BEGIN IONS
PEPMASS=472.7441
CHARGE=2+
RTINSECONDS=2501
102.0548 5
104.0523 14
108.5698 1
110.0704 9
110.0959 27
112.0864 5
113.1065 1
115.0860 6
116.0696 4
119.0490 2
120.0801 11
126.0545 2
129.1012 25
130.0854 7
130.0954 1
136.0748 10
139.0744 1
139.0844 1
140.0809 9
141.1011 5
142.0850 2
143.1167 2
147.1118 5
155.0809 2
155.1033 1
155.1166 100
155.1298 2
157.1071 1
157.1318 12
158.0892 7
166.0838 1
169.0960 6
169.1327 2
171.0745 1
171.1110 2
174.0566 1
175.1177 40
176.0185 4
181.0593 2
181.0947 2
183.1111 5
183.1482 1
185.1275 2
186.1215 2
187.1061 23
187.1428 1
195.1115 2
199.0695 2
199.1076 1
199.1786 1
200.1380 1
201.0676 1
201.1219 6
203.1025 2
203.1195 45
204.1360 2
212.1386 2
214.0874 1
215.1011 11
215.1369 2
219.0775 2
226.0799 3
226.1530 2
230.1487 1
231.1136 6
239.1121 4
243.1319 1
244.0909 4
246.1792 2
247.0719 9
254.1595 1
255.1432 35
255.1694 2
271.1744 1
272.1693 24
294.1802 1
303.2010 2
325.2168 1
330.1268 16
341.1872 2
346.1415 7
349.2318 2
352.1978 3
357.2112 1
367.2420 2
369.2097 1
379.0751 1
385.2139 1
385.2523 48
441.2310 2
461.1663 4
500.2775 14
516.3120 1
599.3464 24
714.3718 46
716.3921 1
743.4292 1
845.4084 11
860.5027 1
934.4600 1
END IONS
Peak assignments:
  104.05 immonium M
  112.09 immonium R-NH3
  157.11 y1-H2O
  158.09 y1-NH3
  175.12 y1
  187.11 internal DV-CO
  203.12 a2
  215.10 internal DV
  219.08 internal MD-CO
  231.11 b2
  247.07 internal MD
  254.16 y2-H2O
  255.14 y2-NH3
  272.17 y2
  330.13 internal DVD
  346.14 b3
  367.24 y3-H2O
  385.25 y3
  461.17 internal MDVD
  500.28 y4
  599.35 y5
  714.37 y6
  845.41 y7
ID: VMDVDIPR [high]
PTMs: none
Elemental formula: C40H69N11O13S
Share of listed intensity explained: 53%
Cleavages seen: 7 of 7
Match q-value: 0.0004
Protein: Transcriptional accessory protein (SCO6743, Q9X7P9)
Protein's organism: Streptomyces coelicolor
Neutral mass: 943.474 Da
Residues whose order the peaks leave open: none

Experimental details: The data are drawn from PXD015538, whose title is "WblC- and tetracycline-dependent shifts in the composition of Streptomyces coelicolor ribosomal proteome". The biological source of the sample is Streptomyces coelicolor A3(2). Recorded for this sample: strain: A3(2); material: 70S ribosome fraction; genotype: wblC deletion mutant; treatment: tetracycline; dose: 0.25 µg/ml; time: 2 h. Proteins were digested with trypsin. MS instrument: Q Exactive | fragmentation: HCD.